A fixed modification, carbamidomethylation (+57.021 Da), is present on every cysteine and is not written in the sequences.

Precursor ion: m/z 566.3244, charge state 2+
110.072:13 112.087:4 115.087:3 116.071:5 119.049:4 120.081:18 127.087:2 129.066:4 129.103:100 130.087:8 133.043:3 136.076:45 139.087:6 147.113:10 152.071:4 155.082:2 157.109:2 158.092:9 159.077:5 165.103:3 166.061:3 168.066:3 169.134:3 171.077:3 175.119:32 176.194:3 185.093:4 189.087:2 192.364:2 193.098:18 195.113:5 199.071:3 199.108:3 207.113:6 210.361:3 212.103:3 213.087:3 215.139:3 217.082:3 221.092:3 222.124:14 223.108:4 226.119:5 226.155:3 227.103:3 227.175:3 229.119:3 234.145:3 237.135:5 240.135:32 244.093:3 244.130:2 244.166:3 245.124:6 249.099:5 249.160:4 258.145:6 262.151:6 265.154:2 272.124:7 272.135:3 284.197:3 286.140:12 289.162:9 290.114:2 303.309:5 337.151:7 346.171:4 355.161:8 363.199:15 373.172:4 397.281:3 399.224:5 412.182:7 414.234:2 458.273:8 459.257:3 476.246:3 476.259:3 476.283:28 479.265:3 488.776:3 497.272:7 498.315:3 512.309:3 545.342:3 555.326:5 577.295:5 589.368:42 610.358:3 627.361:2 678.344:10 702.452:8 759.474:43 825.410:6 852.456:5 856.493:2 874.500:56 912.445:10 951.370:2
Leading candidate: EKDGLILTSR, 0.99
Chemical formula: C48H86N14O17
Share of listed intensity explained: 42%
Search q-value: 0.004
Species: Mus musculus
Peak labels:
112.087,immonium R-NH3
157.109,y_1-H2O+
158.092,y_1-NH3+
175.119,y_1+
240.135,b_2-H2O+
245.124,y_2-NH3+
258.145,b_2+
262.151,y_2+
284.197,GLI internal
286.140,DGL internal
346.171,y_3-NH3+
355.161,b_3-H2O+
363.199,y_3+
373.172,b_3+
397.281,GLIL internal
399.224,DGLI internal
412.182,b_4-H2O+
414.234,KDGL internal
458.273,y_4-H2O+
459.257,y_4-NH3+
476.283,y_4+
479.265,b_9++
589.368,y_5+
702.452,y_6+
759.474,y_7+
856.493,y_8-H2O+
874.500,y_8+

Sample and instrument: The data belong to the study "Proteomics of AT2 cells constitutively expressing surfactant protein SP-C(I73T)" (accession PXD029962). Source organism: Mus musculus. Sample details: strain: C57BL/6J; material: isolated lung alveolar type 2 cells; genotype: Sftpc I73T knock-in (I73T/CreERT). Enzymatic digestion was performed using trypsin. Precursors were fragmented using HCD; instrument: Q Exactive HF.